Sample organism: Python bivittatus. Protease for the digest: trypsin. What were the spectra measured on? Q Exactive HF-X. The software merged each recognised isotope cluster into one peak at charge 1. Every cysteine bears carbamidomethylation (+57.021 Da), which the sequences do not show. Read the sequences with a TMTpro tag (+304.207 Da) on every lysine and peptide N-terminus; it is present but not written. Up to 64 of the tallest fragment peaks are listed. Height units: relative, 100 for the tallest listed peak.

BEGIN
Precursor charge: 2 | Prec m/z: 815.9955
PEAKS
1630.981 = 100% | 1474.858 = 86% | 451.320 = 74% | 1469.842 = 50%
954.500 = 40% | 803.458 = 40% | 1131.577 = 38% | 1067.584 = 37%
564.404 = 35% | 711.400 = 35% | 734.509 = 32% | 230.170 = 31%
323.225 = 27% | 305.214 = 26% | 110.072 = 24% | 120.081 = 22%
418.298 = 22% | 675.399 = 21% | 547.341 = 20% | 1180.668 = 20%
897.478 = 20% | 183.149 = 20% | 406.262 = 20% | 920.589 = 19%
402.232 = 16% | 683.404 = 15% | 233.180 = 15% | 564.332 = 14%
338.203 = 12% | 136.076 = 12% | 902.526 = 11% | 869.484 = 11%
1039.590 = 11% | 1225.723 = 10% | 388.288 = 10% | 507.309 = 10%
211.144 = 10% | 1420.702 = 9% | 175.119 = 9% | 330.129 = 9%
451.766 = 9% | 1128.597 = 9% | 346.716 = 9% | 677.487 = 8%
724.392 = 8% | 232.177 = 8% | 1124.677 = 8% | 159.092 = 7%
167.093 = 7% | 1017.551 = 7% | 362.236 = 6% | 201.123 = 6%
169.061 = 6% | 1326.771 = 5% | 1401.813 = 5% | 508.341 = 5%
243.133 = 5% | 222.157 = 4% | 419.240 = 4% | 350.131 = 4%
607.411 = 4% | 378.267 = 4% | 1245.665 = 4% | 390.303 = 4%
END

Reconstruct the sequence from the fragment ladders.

Precursor: m/z 815.9955; charge: 2+; neutral mass: 1629.976 Da.

The y-ion series, read from the C-terminus, with a start of 19.018 (water plus a proton):
y1 451.320: +432.302 = K(+304.21)
y2 564.404: +113.084 = L/I
y3 677.487: +113.083 = L/I
y4 734.509: +57.022 = G
y5 920.589: +186.080 = W
y7 1124.677: +204.088 = a gap (could be F + G, in either order)
y8 1225.723: +101.046 = T
MH+ - last y ion: 405.26 = T with the terminal +304.21

Take a proton (1.007) as the start and read the b series from the N-terminus:
b1 406.262: +405.255 = T with the terminal +304.21
b2 507.309: +101.047 = T
b3 564.332: +57.023 = G
b4 711.400: +147.068 = F
b5 897.478: +186.078 = W
b6 954.500: +57.022 = G
b7 1067.584: +113.084 = L/I
b8 1180.668: +113.084 = L/I
What is left from the last b ion to MH+ less water: 432.31 = K(+304.21)

Matched peptide: TTGFWGIIK. Calculated mass: 1629.974 Da. Telling L from I takes more than these masses.

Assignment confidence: almost certain
Annotation:
y1 +K: 451.320
y2 +I: 564.404
y3 +I: 677.487
y4 +G: 734.509
y5 +W: 920.589
y7 +GF: 1124.677
y8 +T: 1225.723
b1 +T: 406.262
b2 +T: 507.309
b3 +G: 564.332
b4 +F: 711.400
b5 +W: 897.478
b6 +G: 954.500
b7 +I: 1067.584
b8 +I: 1180.668
a1: 378.267
a4: 683.404
a5: 869.484
a7: 1039.590
prec: 1630.981
F immonium: 120.081
W immonium: 159.092
intact tag: 305.214